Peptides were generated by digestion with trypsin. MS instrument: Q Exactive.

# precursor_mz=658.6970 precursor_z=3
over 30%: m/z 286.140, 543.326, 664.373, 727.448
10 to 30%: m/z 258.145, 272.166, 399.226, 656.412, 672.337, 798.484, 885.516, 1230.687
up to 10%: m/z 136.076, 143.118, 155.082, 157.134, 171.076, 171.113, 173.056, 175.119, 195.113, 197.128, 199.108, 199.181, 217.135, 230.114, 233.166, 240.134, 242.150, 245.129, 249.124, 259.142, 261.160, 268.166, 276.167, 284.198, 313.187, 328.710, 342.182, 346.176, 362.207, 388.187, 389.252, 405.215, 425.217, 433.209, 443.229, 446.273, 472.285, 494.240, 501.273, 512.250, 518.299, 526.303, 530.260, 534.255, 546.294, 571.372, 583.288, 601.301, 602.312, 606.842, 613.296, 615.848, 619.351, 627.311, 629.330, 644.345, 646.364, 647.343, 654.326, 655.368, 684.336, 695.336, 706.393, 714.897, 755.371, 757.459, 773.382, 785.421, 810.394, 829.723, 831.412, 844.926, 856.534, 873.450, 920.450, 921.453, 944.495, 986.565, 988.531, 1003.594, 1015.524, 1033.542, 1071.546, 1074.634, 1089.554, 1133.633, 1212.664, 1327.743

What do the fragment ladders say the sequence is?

Neutral precursor mass: 1973.069 Da, from m/z 658.6970 at charge 3+.

From a start of water plus a proton (19.018), the y ions read from the C-terminal end:
y1 175.119: +156.101 = R
y2 276.167: +101.048 = T
y3 389.252: +113.085 = L/I
y4 446.273: +57.021 = G
y5 543.326: +97.053 = P
y6 656.412: +113.086 = L/I
y7 727.448: +71.036 = A
y8 798.484: +71.036 = A
y9 885.516: +87.032 = S
y10 986.565: +101.049 = T
y11 1133.633: +147.068 = F
y12 1230.687: +97.054 = P
y13 1327.743: +97.056 = P
Gap from the last y ion to MH+: 646.33 = an open gap

b ions read from the N-terminal end; the starting point is a proton (1.007):
b2 173.056: +172.049 = a gap that could be D + G
b3 286.140: +113.084 = L/I
b4 399.226: +113.086 = L/I
b5 546.294: +147.068 = F
b6 647.343: +101.049 = T
b? 1089.554: +442.211 = an open gap

Partial sequence: [172.049 Da]LLFTPPFTSAALPGLTR. Leu and Ile weigh the same, so both are written L.

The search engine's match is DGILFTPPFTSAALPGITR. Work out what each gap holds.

Gap 172.049 -> DG (172.048)
The peptide's calculated mass is 1973.062 Da.

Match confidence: 99%
Peaks accounted for: 543.33 y5 | 664.37 y13(2+) | 286.14 b3 | 727.45 y7 | 272.17 y5(2+) | 656.41 y6 | 885.52 y9 | 258.15 a3 | 1230.69 y12 | 798.48 y8 | 399.23 b4 | 986.57 y10 | 443.23 FTPP internal | 446.27 y4 | 175.12 y1 | 655.37 y13-H2O(2+) | 171.11 GI internal | 342.18 PPF internal | 647.34 b6 | 1133.63 y11 | 526.30 y5-NH3 | 217.14 PF-CO internal | 546.29 b5 | 261.16 LF internal | 233.17 LF-CO internal | 629.33 b6-H2O | 615.85 y12(2+) | 601.30 PPFTSA internal | 199.11 TP internal | 268.17 LPG internal | 433.21 PFTS internal | 245.13 PF internal | 1327.74 y13 | 518.30 a5 | 173.06 b2 | 230.11 SAA internal | 155.08 PG internal | 530.26 PPFTS internal | 249.12 FT internal | 606.84 y12-H2O(2+) | 714.90 y14(2+) | 284.20 GIL internal | 362.21 LFT internal | 619.35 a6 | 259.14 y2-NH3 | 602.31 PPFTSA internal iso1 | 389.25 y3 | 143.12 GI-CO internal | 328.71 y6(2+) | 1089.55 b10 | 276.17 y2 | 346.18 FTP internal | 195.11 PP internal | 1071.55 b10-H2O